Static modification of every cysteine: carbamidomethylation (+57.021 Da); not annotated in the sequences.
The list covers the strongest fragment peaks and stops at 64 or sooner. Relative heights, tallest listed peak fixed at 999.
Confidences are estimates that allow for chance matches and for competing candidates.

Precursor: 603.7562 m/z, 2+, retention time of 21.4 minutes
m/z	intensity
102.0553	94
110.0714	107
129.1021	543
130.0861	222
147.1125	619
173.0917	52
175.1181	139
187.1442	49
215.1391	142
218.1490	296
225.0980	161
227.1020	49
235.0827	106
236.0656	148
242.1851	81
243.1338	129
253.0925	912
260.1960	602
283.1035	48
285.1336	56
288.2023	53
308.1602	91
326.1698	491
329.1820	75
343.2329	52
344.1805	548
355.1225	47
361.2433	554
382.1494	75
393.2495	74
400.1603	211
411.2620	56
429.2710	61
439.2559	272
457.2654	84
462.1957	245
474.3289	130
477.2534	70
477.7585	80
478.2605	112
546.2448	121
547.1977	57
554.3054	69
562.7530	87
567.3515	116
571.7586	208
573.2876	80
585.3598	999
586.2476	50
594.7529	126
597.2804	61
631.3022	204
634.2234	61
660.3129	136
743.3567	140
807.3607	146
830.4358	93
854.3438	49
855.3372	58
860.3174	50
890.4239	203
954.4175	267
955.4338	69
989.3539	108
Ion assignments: 102.0553 is imm(E), 110.0714 is imm(H), 129.1021 is y1-H2O, 130.0861 is y1-NH3, 147.1125 is y1, 218.1490 is y2, 225.0980 is a2, 235.0827 is b2-H2O, 253.0925 is b2, 329.1820 is y3-H2O, 382.1494 is b3-H2O, 400.1603 is b3, 546.2448 is y9++, 547.1977 is b4, 571.7586 is precursor-CH4SO++, 573.2876 is y5, 594.7529 is precursor-H2O++, 634.2234 is b5, 660.3129 is y6, 743.3567 is y7-CH4SO, 807.3607 is y7, 860.3174 is b7, 890.4239 is y8-CH4SO, 954.4175 is y8, 989.3539 is b8
Interpretation: DHFM[Oxidation]SPEEAK - 0.99
Modified residues: oxidation on M4; Formula: C51H75N13O19S; Monoisotopic mass: 1205.5023 Da; Intensity explained: 45%; Observed mass: 1205.498 Da

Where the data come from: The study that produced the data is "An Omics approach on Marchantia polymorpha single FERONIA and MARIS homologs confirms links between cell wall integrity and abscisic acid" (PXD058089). The material is from Marchantia polymorpha. Sample details: run type: fraction series; material: thallus with rhizoids; pooled conditions: Tak-1, Tak-2, Mpfer-1, Mpmri-1; extract: strong cation exchange fractionation; fraction: SCX fraction 5. Protein cleavage by trypsin. Setup: Q Exactive Plus, HCD.